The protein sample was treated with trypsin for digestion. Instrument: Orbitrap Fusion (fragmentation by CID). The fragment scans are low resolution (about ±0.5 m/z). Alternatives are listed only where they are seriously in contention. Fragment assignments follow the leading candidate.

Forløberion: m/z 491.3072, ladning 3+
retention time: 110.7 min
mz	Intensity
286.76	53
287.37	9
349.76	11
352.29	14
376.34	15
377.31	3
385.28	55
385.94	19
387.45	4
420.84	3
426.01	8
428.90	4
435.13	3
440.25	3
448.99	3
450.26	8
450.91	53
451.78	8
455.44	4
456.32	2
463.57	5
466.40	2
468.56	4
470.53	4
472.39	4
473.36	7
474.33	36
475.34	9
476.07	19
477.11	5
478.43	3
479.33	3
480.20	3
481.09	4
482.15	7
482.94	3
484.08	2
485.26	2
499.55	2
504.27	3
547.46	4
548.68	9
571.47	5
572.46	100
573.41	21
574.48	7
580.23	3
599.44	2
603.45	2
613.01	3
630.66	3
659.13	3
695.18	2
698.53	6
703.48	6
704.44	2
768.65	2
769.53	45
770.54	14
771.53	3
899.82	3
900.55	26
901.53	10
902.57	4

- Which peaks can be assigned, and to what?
  y3²⁺	286.76
b4²⁺	349.76
y4²⁺	352.29
y1	376.34
y1 M+1	377.31
b5²⁺	385.28
b6²⁺	450.91
y2	475.34
a3	571.47
y3	572.46
y3 M+1	573.41
b3	599.44
b4	698.53
y4	703.48
y4 M+1	704.44
b5	769.53
b5 M+1	770.54
b6	900.55
b6 M+1	901.53

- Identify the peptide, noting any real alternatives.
  (tmt)-QLQVAMPVK(tmt) 99%

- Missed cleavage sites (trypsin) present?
  The peptide contains none.